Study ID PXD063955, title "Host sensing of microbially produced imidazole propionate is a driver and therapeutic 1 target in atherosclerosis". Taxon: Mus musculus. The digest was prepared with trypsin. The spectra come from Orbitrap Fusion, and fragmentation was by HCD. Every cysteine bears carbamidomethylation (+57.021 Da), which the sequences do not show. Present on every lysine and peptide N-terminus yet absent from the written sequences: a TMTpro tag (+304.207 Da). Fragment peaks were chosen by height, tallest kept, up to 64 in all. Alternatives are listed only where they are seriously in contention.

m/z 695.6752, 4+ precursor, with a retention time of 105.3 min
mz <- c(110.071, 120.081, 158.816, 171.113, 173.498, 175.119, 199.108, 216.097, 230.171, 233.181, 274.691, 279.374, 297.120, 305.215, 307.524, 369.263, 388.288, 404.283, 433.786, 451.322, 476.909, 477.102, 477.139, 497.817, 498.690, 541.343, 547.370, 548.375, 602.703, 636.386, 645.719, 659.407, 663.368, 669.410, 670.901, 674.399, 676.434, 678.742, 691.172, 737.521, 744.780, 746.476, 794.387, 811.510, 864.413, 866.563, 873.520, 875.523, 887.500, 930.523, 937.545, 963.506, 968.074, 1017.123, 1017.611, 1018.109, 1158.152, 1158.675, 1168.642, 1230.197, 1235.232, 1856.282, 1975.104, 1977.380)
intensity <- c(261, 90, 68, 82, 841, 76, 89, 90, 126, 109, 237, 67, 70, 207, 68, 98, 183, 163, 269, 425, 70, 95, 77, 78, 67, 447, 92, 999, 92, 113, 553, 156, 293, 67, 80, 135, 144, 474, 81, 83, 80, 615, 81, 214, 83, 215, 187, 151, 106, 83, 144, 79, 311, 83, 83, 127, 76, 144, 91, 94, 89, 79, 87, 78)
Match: KQ(deam)PPKEPSEVPTPK - almost certain, 99%
PTMs: deamidation on Q2
Chemical formula: C102[13C]28H215N21[15N]8O35
Theoretical neutral mass: 2778.6638 Da
Precursor error: +2.9 ppm
Matched intensity: 54%
Backbone bonds with an ion: 8 of 13
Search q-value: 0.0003
Measured neutral mass: 2778.672 Da
Order not fixed by the main ion series: P3-E6, P7-S8, P11-T12
Fragment assignments:
PT-CO internal	171.113
PT internal	199.108
y2(2+)	274.691
whole tag	305.215
b1(2+)	369.263
b2(2+)	433.786
y1	451.322
b6(3+)	541.343
y2	548.375
b8(3+)	602.703
b9(3+)	645.719
PKE internal	659.407
b10(3+)	678.742
precursor-H2O(4+)	691.172
b1	737.521
b12(3+)	744.780
y4	746.476
b6(2+)	811.510
b2	866.563
b9(2+)	968.074
b10(2+)	1017.611
b10(2+) 13C	1018.109
y8	1158.675